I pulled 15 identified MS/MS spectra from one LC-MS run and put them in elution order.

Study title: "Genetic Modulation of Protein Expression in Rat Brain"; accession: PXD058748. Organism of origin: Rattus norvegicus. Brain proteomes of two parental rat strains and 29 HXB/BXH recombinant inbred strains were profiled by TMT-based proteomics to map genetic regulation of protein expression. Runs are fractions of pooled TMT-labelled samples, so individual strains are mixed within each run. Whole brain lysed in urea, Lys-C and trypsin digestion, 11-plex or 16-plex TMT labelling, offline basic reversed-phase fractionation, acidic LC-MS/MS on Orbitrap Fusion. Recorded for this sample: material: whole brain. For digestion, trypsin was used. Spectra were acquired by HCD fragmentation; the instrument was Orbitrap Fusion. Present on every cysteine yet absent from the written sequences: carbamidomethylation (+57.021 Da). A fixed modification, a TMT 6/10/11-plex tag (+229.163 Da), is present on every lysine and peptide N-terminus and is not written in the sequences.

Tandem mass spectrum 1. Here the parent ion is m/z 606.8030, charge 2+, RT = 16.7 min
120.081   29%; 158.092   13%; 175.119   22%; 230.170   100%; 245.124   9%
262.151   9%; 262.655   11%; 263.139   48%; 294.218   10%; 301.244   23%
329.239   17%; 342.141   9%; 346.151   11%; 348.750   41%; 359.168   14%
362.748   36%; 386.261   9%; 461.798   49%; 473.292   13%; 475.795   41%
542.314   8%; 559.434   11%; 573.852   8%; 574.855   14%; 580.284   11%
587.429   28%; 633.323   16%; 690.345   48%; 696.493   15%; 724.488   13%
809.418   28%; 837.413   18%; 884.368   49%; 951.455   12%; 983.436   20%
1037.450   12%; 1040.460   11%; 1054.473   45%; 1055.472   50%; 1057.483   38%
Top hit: VGSCGFNSR (99%)
Elemental formula: C47[13C]4H82N15[15N]O16S
Share of listed intensity explained: 45%
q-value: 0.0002
Peaks accounted for: 230.170 = intact tag, 884.368 = y8, 690.345 = b5, 120.081 = imm F, 809.418 = a6, 301.244 = a1, 175.119 = y1, 837.413 = b6, 329.239 = b1, 633.323 = b4, 359.168 = y3-NH3, 158.092 = y1-NH3, 473.292 = b3, 951.455 = b7, 580.284 = y5, 245.124 = y2-NH3, 262.151 = y2, 386.261 = b2

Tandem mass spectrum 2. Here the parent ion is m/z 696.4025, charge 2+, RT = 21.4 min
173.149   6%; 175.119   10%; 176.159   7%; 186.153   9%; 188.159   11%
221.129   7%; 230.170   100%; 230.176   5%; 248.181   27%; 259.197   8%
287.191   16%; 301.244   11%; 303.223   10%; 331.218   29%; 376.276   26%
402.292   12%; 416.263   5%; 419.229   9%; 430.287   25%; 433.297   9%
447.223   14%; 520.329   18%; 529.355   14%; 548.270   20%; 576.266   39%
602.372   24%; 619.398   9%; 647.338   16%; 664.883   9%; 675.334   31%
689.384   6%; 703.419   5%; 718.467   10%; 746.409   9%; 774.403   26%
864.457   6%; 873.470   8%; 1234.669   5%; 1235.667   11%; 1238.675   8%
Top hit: TVVCTPEK (99%)
Elemental formula: C55[13C]8H108N12[15N]2O18S
Share of listed intensity explained: 40%
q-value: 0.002
Peaks accounted for: 230.170 = intact tag, 331.218 = b1, 376.276 = y1, 430.287 = b2, 602.372 = y3, 529.355 = b3, 402.292 = a2, 303.223 = a1, 689.384 = b4, 703.419 = y4

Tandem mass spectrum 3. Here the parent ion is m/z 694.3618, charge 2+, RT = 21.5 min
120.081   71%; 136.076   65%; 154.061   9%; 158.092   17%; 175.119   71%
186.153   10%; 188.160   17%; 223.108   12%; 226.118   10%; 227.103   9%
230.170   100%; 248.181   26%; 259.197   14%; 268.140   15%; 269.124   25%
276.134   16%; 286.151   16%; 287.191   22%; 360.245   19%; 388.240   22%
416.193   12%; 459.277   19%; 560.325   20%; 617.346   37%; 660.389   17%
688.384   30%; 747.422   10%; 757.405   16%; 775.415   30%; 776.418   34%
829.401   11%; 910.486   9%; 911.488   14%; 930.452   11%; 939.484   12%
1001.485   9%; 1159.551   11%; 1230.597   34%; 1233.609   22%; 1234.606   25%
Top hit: GTATGASYFQR (99%)
Elemental formula: C58[13C]4H95N16[15N]O19
Share of listed intensity explained: 65%
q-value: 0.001
Peaks accounted for: 230.170 = intact tag, 120.081 = imm F, 175.119 = y1, 136.076 = imm Y, 617.346 = b5, 688.384 = b6, 775.415 = b7, 388.240 = b2, 287.191 = b1, 560.325 = b4, 459.277 = b3, 360.245 = a2, 158.092 = y1-NH3, 660.389 = a6, 276.134 = int FQ, 757.405 = b7-H2O, 286.151 = y2-NH3, 259.197 = a1, 747.422 = a7

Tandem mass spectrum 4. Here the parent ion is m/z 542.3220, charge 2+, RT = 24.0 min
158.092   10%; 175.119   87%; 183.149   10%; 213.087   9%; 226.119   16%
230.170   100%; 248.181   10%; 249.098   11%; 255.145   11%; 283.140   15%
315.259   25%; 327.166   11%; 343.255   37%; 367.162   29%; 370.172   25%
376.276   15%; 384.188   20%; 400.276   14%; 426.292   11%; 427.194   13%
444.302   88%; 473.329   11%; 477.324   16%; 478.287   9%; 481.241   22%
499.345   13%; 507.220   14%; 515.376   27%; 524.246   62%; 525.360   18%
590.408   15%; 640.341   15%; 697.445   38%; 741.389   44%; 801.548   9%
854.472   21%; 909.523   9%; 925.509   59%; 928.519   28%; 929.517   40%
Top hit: LTVPGPDR (98%)
Elemental formula: C45[13C]4H83N12[15N]O14
Share of listed intensity explained: 62%
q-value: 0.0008
Peaks accounted for: 230.170 = intact tag, 444.302 = b2, 175.119 = y1, 524.246 = y5-NH3, 741.389 = y7, 697.445 = b5, 343.255 = b1, 367.162 = int PGPD, 515.376 = a3, 315.259 = a1, 370.172 = y3-NH3, 525.360 = b3-H2O, 640.341 = y6, 427.194 = y4-NH3, 426.292 = b2-H2O, 158.092 = y1-NH3, 213.087 = int PD, 909.523 = b7

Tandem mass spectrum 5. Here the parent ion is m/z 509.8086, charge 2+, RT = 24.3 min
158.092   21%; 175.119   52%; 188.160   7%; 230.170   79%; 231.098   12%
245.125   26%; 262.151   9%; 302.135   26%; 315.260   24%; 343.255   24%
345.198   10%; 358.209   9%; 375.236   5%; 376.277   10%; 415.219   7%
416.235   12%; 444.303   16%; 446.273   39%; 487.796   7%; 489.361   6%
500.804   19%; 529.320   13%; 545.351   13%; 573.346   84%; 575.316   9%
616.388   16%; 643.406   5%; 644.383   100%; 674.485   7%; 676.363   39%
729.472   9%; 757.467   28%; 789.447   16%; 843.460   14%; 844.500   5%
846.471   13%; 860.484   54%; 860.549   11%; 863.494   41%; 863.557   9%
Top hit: ITEALSR (99%)
Elemental formula: C41[13C]4H80N11[15N]O14
Share of listed intensity explained: 74%
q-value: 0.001
Peaks accounted for: 644.383 = b4, 573.346 = b3, 230.170 = intact tag, 175.119 = y1, 446.273 = y4, 676.363 = y6, 757.467 = b5, 245.125 = y2-NH3, 302.135 = int TEA, 343.255 = b1, 315.260 = a1, 158.092 = y1-NH3, 500.804 = precursor-H2O^2, 616.388 = a4, 444.303 = b2, 545.351 = a3, 231.098 = int TE, 262.151 = y2, 729.472 = a5, 358.209 = y3-NH3, 575.316 = y5, 415.219 = int TEAL, 375.236 = y3, 844.500 = b6

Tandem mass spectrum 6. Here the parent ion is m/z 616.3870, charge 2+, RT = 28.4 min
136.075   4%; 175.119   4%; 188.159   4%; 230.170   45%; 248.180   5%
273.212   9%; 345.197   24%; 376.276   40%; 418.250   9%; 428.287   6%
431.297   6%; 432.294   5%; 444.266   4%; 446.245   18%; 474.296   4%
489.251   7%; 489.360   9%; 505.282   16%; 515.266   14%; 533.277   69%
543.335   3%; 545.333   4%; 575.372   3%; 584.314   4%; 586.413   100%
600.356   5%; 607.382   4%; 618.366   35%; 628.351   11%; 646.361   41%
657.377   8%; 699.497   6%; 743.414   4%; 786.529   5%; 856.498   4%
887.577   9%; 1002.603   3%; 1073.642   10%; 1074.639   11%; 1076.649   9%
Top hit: DTSIPLK (99%)
Elemental formula: C50[13C]8H100N10[15N]2O16
Share of listed intensity explained: 80%
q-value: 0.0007
Peaks accounted for: 586.413 = y3, 533.277 = b3, 230.170 = intact tag, 646.361 = b4, 376.276 = y1, 618.366 = a4, 345.197 = b1, 446.245 = b2, 505.282 = a3, 515.266 = b3-H2O, 628.351 = b4-H2O, 418.250 = a2, 887.577 = y6, 489.360 = y2, 699.497 = y4, 786.529 = y5, 743.414 = b5, 856.498 = b6, 607.382 = precursor-H2O^2

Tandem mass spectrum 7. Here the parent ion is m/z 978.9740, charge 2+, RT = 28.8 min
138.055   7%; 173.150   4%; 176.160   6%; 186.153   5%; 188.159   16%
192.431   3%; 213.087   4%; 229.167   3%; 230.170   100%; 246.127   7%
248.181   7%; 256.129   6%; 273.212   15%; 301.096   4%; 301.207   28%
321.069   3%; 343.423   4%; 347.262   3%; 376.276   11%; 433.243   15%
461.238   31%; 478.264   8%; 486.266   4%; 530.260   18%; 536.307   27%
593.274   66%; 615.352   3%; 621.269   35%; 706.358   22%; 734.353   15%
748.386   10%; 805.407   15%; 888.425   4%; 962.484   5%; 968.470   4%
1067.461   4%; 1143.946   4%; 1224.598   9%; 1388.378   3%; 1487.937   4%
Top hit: ACCLPGTYGPDCK (99%)
Elemental formula: C77[13C]8H135N19[15N]2O25S3
Share of listed intensity explained: 76%
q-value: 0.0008
Peaks accounted for: 230.170 = intact tag, 593.274 = a3, 621.269 = b3, 461.238 = b2, 301.207 = b1, 536.307 = y2, 706.358 = a4, 273.212 = a1, 734.353 = b4, 805.407 = y5, 433.243 = a2, 376.276 = y1, 748.386 = y4, 256.129 = int PGT, 968.470 = y6, 888.425 = b6, 213.087 = int PD, 321.069 = int CC

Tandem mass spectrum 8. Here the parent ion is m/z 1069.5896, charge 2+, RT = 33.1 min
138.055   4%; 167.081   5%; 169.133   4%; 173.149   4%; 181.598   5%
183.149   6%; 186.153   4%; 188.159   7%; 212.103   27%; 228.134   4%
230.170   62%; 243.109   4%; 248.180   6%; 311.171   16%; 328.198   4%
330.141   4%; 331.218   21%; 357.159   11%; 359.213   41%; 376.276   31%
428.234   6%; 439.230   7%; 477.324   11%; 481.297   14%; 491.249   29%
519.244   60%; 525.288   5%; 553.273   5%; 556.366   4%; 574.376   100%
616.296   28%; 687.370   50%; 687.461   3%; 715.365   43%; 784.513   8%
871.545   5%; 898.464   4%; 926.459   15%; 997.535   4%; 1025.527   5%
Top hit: ECPVPNVQNSPIPTK (99%)
Elemental formula: C88[13C]8H158N22[15N]2O28S
Share of listed intensity explained: 89%
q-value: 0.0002
Peaks accounted for: 574.376 = y3, 230.170 = intact tag, 519.244 = b2, 687.370 = a4, 715.365 = b4, 359.213 = b1, 376.276 = y1, 491.249 = a2, 616.296 = b3, 212.103 = int PN, 331.218 = a1, 311.171 = int VPN, 926.459 = b6, 357.159 = int CPV, 477.324 = y2, 784.513 = y5, 439.230 = int PNVQ, 1025.527 = b7, 553.273 = int PNVQN, 871.545 = y6, 556.366 = y3-H2O, 898.464 = a6, 997.535 = a7, 243.109 = int QN, 228.134 = int VQ, 330.141 = int QNS, 687.461 = y4

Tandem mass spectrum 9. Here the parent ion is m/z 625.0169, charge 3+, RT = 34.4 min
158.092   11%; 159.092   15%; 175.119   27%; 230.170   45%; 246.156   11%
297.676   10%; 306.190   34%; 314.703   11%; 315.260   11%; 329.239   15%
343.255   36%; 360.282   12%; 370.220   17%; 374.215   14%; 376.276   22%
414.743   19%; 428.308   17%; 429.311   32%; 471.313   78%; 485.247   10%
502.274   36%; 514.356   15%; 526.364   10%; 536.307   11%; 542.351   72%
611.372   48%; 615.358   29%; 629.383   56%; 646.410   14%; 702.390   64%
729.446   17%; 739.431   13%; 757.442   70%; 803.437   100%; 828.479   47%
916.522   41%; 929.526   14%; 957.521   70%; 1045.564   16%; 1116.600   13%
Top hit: LQASQAEITSLQQAR (99%)
Elemental formula: C76[13C]4H138N23[15N]O27
Share of listed intensity explained: 80%
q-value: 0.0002
Peaks accounted for: 803.437 = y7, 471.313 = b2, 542.351 = b3, 757.442 = b5, 957.521 = b7, 702.390 = y6, 629.383 = b4, 611.372 = b4-H2O, 828.479 = b6, 230.170 = intact tag, 916.522 = y8, 343.255 = b1, 502.274 = y4, 615.358 = y5, 175.119 = y1, 729.446 = a5, 1045.564 = y9, 514.356 = a3, 374.215 = y3, 929.526 = a7, 739.431 = b5-H2O, 1116.600 = y10, 246.156 = y2, 315.260 = a1, 158.092 = y1-NH3, 485.247 = y4-NH3

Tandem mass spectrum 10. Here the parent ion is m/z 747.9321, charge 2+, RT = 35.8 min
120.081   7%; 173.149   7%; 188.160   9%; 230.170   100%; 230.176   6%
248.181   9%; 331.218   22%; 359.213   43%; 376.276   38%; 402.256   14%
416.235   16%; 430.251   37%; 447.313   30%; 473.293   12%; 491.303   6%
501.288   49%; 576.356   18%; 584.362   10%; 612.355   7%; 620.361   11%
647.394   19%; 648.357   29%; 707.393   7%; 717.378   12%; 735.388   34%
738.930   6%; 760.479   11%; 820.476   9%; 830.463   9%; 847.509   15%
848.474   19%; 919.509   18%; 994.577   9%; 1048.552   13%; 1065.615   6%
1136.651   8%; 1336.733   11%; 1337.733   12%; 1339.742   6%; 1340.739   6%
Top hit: EAAFSLAEAK (99%)
Elemental formula: C62[13C]8H113N13[15N]2O20
Share of listed intensity explained: 85%
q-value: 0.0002
Peaks accounted for: 230.170 = intact tag, 501.288 = b3, 359.213 = b1, 376.276 = y1, 430.251 = b2, 735.388 = b5, 447.313 = y2, 648.357 = b4, 331.218 = a1, 647.394 = y4, 848.474 = b6, 919.509 = b7, 576.356 = y3, 847.509 = y6, 402.256 = a2, 1048.552 = b8, 473.293 = a3, 717.378 = b5-H2O, 620.361 = a4, 760.479 = y5, 830.463 = b6-H2O, 994.577 = y7, 820.476 = a6, 1136.651 = y9, 707.393 = a5, 120.081 = imm F, 738.930 = precursor-H2O^2, 1065.615 = y8

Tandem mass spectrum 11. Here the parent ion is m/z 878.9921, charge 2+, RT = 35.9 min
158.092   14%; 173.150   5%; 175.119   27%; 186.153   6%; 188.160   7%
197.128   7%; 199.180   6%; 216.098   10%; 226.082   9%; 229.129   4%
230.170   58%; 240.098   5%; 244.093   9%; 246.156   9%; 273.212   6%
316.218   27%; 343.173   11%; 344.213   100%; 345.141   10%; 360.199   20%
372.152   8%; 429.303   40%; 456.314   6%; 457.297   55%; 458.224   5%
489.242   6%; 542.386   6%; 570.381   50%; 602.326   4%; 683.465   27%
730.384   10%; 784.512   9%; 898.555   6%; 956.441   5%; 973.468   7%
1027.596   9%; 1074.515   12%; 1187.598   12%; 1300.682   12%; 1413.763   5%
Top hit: NILLTNEQLENAR (99%)
Elemental formula: C72[13C]4H130N21[15N]O25
Share of listed intensity explained: 93%
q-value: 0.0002
Peaks accounted for: 344.213 = b1, 230.170 = intact tag, 457.297 = b2, 570.381 = b3, 429.303 = a2, 316.218 = a1, 175.119 = y1, 683.465 = b4, 360.199 = y3, 158.092 = y1-NH3, 1074.515 = y9, 1187.598 = y10, 1300.682 = y11, 343.173 = y3-NH3, 216.098 = int TN, 730.384 = y6, 345.141 = int TNE, 784.512 = b5, 226.082 = int NE-H2O, 244.093 = int NE, 246.156 = y2, 1027.596 = b7, 372.152 = int NEQ, 973.468 = y8, 489.242 = y4, 542.386 = a3, 898.555 = b6, 458.224 = int LTNE, 956.441 = y8-NH3, 1413.763 = y12, 602.326 = y5, 229.129 = y2-NH3

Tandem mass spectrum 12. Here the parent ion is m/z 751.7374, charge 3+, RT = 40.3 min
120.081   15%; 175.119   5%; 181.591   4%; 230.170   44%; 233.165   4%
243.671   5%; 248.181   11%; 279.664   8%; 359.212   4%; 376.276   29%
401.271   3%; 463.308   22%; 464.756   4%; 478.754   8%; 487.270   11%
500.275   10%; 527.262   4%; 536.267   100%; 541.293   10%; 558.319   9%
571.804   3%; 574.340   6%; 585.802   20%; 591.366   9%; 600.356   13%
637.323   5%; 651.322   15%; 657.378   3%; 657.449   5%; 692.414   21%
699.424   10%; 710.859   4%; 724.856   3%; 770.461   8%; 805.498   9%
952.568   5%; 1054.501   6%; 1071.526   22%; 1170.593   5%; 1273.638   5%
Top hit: GRDPTAEDVMFLTQSK (99%)
Elemental formula: C92[13C]8H163N23[15N]2O31S
Share of listed intensity explained: 76%
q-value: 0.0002
Peaks accounted for: 536.267 = b8^2, 230.170 = intact tag, 376.276 = y1, 463.308 = y2, 1071.526 = b8, 692.414 = y4, 585.802 = b9^2, 651.322 = b10^2, 120.081 = imm F, 541.293 = b3-NH3, 591.366 = y3, 558.319 = b3, 805.498 = y5, 279.664 = b3^2, 478.754 = b7^2, 574.340 = y3-NH3, 1054.501 = b8-NH3, 1170.593 = b9, 952.568 = y6, 527.262 = b8-H2O^2, 724.856 = b11^2

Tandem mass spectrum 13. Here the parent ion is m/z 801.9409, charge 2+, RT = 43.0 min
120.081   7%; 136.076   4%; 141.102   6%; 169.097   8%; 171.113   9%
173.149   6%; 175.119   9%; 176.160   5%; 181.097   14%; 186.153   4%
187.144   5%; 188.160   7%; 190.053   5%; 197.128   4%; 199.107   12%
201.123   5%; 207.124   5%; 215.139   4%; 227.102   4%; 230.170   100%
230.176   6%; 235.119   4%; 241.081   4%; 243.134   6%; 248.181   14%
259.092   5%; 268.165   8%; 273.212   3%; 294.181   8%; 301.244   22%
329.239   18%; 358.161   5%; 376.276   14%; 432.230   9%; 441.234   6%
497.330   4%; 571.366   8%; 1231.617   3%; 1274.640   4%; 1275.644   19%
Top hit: VPAVVEELCTTR (90%)
Elemental formula: C66[13C]4H120N17[15N]O22S
Share of listed intensity explained: 40%
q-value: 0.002
Peaks accounted for: 230.170 = intact tag, 301.244 = a1, 329.239 = b1, 175.119 = y1, 497.330 = b3, 1274.640 = y11

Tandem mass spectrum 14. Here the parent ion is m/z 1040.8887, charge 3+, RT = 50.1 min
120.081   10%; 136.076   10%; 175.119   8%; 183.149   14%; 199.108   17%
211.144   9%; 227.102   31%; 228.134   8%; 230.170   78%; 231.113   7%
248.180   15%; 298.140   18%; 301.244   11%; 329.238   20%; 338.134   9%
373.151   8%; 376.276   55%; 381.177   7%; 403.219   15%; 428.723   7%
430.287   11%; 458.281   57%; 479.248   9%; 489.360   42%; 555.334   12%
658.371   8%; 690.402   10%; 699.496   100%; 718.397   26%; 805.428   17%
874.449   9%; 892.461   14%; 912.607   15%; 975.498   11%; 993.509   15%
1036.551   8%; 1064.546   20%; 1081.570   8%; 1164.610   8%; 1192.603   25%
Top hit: VEPYSSTAQVQFDEPEATGGVPILK (99%)
Elemental formula: C135[13C]8H224N30[15N]2O45
Share of listed intensity explained: 88%
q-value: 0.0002
Peaks accounted for: 699.496 = y4, 230.170 = intact tag, 458.281 = b2, 376.276 = y1, 489.360 = y2, 227.102 = int EP, 718.397 = b4, 1192.603 = b9, 329.238 = b1, 1064.546 = b8, 298.140 = int PEA, 199.108 = int EP-CO, 805.428 = b5, 993.509 = b7, 912.607 = y7, 892.461 = b6, 183.149 = int PI-CO, 555.334 = b3, 975.498 = b7-H2O, 301.244 = a1, 430.287 = a2, 690.402 = a4, 120.081 = imm F, 136.076 = imm Y, 211.144 = int PI, 338.134 = int YSS, 874.449 = b6-H2O, 1164.610 = a9, 228.134 = int QV, 1036.551 = a8

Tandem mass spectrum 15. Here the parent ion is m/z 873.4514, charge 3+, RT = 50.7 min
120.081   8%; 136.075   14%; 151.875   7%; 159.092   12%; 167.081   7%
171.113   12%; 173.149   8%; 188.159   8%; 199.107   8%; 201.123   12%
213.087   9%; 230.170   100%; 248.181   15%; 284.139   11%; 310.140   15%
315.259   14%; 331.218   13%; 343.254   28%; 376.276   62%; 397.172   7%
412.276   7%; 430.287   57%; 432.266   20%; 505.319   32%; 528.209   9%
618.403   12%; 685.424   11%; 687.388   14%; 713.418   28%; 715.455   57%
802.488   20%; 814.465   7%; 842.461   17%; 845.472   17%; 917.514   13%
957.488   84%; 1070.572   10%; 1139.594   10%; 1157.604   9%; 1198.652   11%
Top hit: LSPWEDLSQAPTM(+15.99)DSPLEK (99%)
Elemental formula: C110[13C]8H186N24[15N]2O38S
Share of listed intensity explained: 80%
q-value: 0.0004
Peaks accounted for: 230.170 = intact tag, 957.488 = b6, 376.276 = y1, 430.287 = b2, 715.455 = y4, 505.319 = y2, 343.254 = b1, 713.418 = b4, 802.488 = y5, 842.461 = b5, 315.259 = a1, 917.514 = y6, 618.403 = y3, 201.123 = int LS, 159.092 = imm W, 171.113 = int PT-CO, 685.424 = a4, 1198.652 = y9-CH4SO, 284.139 = int PW, 1070.572 = b7, 1139.594 = b8-H2O, 1157.604 = b8, 528.209 = int PWED, 199.107 = int PT, 412.276 = b2-H2O, 814.465 = a5